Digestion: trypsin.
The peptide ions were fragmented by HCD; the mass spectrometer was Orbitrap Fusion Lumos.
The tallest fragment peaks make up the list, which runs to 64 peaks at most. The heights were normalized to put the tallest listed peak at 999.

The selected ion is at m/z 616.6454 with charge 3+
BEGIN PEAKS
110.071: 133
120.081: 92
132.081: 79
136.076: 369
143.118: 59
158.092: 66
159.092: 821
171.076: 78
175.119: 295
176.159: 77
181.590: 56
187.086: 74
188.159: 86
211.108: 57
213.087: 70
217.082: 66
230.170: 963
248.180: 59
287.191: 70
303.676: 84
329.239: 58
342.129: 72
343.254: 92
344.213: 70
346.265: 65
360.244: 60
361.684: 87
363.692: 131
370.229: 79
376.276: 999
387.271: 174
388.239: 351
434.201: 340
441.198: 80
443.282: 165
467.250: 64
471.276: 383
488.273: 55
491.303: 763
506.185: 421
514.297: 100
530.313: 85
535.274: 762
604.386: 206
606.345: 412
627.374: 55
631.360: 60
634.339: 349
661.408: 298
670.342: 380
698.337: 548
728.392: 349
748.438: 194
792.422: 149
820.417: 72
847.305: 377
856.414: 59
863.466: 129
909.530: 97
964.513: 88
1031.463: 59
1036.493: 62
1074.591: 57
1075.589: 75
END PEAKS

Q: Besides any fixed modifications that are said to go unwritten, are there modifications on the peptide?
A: Yes. Reportable: a TMT 6/10/11-plex tag on the N-terminus, oxidation on M3 and a TMT 6/10/11-plex tag on K12.

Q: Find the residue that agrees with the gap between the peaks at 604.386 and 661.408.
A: A gap of 57.022 fits glycine (G), residue mass 57.021.

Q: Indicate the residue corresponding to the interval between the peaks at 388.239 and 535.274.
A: The spacing comes out at 147.035. That corresponds to methionine (M) with oxidation, residue mass 147.035.

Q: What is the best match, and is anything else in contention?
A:
1. [+229.1629]-GTM[+15.9949]YWTDSGLDK[+229.1629] - very strong

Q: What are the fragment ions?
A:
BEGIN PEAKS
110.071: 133 ?
120.081: 92 ?
132.081: 79 ?
136.076: 369 Y immonium
143.118: 59 ?
158.092: 66 ?
159.092: 821 W immonium
171.076: 78 ?
175.119: 295 ?
176.159: 77 ?
181.590: 56 ?
187.086: 74 ?
188.159: 86 ?
211.108: 57 ?
213.087: 70 ?
217.082: 66 int TD
230.170: 963 intact tag
248.180: 59 ?
287.191: 70 b1
303.676: 84 ?
329.239: 58 ?
342.129: 72 ?
343.254: 92 ?
344.213: 70 ?
346.265: 65 ?
360.244: 60 a2
361.684: 87 ?
363.692: 131 ?
370.229: 79 b2-H2O
376.276: 999 y1
387.271: 174 ?
388.239: 351 b2
434.201: 340 ?
441.198: 80 ?
443.282: 165 ?
467.250: 64 ?
471.276: 383 b3-CH4SO
488.273: 55 ?
491.303: 763 y2
506.185: 421 ?
514.297: 100 ?
530.313: 85 ?
535.274: 762 b3
604.386: 206 y3
606.345: 412 ?
627.374: 55 ?
631.360: 60 ?
634.339: 349 b4-CH4SO
661.408: 298 y4
670.342: 380 a4
698.337: 548 b4
728.392: 349 ?
748.438: 194 y5
792.422: 149 ?
820.417: 72 b5-CH4SO
847.305: 377 ?
856.414: 59 ?
863.466: 129 y6
909.530: 97 ?
964.513: 88 y7
1031.463: 59 ?
1036.493: 62 b7-CH4SO
1074.591: 57 ?
1075.589: 75 ?
END PEAKS

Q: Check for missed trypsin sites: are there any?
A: No, none.

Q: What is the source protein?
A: Nidogen-2 (NID2, A0A8D1KR58), residues 1214 to 1225 (other genes whose proteins hold it: 3).

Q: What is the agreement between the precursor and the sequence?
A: The error is -1.8 ppm relative to the theoretical m/z of 616.6465.

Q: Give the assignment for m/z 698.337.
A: m/z 698.337 is due to b4, that is, the first 4 residues (GTMY), charge 1+.